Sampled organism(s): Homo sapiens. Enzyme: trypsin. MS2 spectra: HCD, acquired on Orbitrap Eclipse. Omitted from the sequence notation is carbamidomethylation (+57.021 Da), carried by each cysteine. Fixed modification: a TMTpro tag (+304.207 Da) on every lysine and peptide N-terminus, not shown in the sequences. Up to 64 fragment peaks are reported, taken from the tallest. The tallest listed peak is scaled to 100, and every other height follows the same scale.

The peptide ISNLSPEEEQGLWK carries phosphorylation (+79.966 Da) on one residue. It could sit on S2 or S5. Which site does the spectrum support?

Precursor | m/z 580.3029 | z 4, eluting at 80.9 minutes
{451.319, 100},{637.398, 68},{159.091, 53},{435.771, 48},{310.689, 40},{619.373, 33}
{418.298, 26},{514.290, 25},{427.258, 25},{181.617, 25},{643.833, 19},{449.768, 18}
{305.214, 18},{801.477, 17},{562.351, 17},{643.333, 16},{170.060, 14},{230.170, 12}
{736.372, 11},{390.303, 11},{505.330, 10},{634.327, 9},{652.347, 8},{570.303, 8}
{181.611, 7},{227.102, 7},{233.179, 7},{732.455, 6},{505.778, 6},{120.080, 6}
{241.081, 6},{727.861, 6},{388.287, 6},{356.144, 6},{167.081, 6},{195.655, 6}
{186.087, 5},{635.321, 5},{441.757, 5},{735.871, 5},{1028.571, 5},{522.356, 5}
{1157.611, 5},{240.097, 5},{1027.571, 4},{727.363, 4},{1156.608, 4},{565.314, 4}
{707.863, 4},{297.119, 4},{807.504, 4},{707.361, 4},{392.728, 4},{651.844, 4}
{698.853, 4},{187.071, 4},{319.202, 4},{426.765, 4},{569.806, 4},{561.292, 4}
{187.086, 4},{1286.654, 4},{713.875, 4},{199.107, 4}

Site = S5; peptide = ISNLS[Phospho]PEEEQGLWK. Modification at S5 explains b2 at 505.330, b3 at 619.373 and b4 at 732.455; modification at S2 does not.

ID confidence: 99%
Assignments: 159.09 immonium W; 186.09 internal QG; 199.11 internal PE-28; 227.10 internal PE; 305.21 cleaved tag; 310.69 y2-17^2; 319.20 y2^2; 356.14 internal PEE; 390.30 a1; 418.30 b1; 451.32 y1; 505.33 b2; 619.37 b3; 637.40 y2; 732.46 b4; 801.48 b5-98; 807.50 y4; 1027.57 b7-98; 1028.57 b7-98 iso1; 1156.61 b8-98; 1157.61 b8-98 iso1